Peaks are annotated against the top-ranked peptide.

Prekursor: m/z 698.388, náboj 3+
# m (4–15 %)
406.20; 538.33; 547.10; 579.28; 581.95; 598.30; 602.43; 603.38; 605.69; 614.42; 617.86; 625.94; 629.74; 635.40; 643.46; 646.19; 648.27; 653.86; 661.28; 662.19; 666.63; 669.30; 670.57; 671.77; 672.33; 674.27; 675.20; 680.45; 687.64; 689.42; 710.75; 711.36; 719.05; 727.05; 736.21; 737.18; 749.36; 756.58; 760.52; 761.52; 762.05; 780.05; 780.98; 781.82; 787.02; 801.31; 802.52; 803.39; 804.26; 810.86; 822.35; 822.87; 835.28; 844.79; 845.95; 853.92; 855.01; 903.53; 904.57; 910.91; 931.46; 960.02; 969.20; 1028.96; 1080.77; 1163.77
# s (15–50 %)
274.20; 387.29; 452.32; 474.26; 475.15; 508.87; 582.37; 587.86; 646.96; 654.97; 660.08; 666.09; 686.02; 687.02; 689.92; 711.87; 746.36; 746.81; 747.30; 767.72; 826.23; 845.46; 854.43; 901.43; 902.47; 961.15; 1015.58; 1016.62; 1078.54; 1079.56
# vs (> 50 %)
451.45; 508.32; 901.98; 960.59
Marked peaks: 274.20 [y2]; 387.29 [y3]; 474.26 [y4]; 602.43 [y5]; 931.46 [y8]; 1078.54 [y9]; 902.47 [b5]; 1015.58 [b6]; 508.32 [b6++]; 581.95 [b7++]; 746.81 [b10++]; 854.43 [b12++]; 960.02 [b14++]; 844.79 [b12-H2O++]; 903.53 [b5 isotope]; 1016.62 [b6 isotope]
Likeliest peptide: (tmtpro)-IEIQNIFEEAQSLVR
P(correct): 90%
Modified residues: a TMTpro tag on the N-terminus
Chemical formula: C87[13C]7H154N22[15N]2O29
Share of listed intensity explained: 23%
Bond coverage: 8 of 14
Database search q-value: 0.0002
Order not shown by the fragments: I1-N5, E8-A10

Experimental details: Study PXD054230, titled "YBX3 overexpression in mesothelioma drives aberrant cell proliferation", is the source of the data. The sample originates from Homo sapiens. Sample details: material: cultured cells; mixed conditions: mesothelioma patient-derived cell lines 7T, 8T, 13T and healthy primary control cells. Protein digestion was performed with trypsin. Instrument: Orbitrap Fusion Lumos, CID. MS2 resolution: low (0.5 m/z tolerance).